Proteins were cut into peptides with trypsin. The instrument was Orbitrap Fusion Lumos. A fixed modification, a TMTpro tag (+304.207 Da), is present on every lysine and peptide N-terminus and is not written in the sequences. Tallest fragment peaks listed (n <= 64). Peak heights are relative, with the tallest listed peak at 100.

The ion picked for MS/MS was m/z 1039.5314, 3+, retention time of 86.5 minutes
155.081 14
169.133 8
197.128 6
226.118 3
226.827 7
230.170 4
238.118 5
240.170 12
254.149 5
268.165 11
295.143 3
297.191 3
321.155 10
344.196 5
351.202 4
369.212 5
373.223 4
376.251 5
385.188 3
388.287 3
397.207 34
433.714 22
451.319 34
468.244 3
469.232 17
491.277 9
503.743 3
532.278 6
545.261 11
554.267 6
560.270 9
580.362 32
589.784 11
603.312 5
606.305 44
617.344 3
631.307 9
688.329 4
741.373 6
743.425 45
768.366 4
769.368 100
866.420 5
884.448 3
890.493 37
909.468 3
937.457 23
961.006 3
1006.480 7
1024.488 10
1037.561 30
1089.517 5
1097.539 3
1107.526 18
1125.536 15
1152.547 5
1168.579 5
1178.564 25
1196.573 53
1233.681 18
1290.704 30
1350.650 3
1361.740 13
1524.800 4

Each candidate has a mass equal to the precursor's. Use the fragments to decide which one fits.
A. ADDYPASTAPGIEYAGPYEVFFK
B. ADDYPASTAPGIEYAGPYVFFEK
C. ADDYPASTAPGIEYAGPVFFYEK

ADDYPASTAPGIEYAGPVFFYEK, choice C. Matched b and y ions: 17 for A, 18 for B and 21 for C.

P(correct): 99%
Fragment assignments: int. PG = 155.081, int. PV-CO = 169.133, int. PV = 197.128, int. APG = 226.118, int. GPV = 254.149, int. PGI = 268.165, int. FF = 295.143, int. PVF = 344.196, b1 = 376.251, int. PGIE = 397.207, y1 = 451.319, b2 = 491.277, int. PGIEY = 560.270, y2 = 580.362, b3 = 606.305, y7²⁺ = 617.344, int. PGIEYA = 631.307, a4 = 741.373, y3 = 743.425, b4 = 769.368, b5 = 866.420, y4 = 890.493, a6 = 909.468, b6 = 937.457, y14²⁺ = 961.006, b7-H2O = 1006.480, b7 = 1024.488, y5 = 1037.561, a8 = 1097.539, b8-H2O = 1107.526, b8 = 1125.536, a9 = 1168.579, b9-H2O = 1178.564, b9 = 1196.573, y7 = 1233.681, y8 = 1290.704, b11 = 1350.650, y9 = 1361.740, y10 = 1524.800